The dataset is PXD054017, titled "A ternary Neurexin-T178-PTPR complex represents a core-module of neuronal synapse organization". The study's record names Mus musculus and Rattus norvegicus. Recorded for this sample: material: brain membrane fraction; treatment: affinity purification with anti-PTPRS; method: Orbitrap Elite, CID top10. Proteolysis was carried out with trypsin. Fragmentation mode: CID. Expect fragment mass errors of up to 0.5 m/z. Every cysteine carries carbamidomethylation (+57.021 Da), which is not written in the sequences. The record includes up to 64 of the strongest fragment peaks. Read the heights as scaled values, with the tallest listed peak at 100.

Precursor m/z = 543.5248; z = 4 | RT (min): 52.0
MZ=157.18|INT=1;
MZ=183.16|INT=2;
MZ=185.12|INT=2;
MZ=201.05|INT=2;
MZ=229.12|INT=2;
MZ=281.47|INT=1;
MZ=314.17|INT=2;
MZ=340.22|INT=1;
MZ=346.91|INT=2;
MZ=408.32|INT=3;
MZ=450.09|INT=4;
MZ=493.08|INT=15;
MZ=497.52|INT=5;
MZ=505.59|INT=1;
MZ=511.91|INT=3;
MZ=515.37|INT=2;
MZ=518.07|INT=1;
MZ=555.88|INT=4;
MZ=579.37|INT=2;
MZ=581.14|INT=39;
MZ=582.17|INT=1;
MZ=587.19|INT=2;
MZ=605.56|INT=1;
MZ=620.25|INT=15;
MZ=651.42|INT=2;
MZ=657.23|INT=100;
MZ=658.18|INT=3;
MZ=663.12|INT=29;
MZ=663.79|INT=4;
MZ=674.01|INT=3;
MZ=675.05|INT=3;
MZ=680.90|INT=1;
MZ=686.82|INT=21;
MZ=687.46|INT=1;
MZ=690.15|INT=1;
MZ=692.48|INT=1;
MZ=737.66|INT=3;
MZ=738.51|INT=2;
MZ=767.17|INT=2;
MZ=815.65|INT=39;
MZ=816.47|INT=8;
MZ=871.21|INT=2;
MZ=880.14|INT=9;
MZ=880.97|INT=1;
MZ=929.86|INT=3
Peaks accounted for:
y3 +FKR: 450.09
y4 +E: 579.37
y9^2: 555.88
y11^2 +HV: 674.01
y12^3 +E: 493.08
y13^3 +G: 511.91
y14^2 +P: 815.65
y15^2 +E: 880.14
y15^3: 587.19
y16^3 +V: 620.25
y17^3 +Q(+0.98): 663.12
y18^3 +A: 686.82
b2 +LA: 185.12
y17-H2O^3: 657.23
Putative peptide: LAQ(+0.98)VEPGEHVTGMELEFKR
Probability correct: 0.80
Lower-ranked matches: LAQVEPGEHVTGMELEFKR via the M+1 peak [0.10]
Observed mass: 2170.070 Da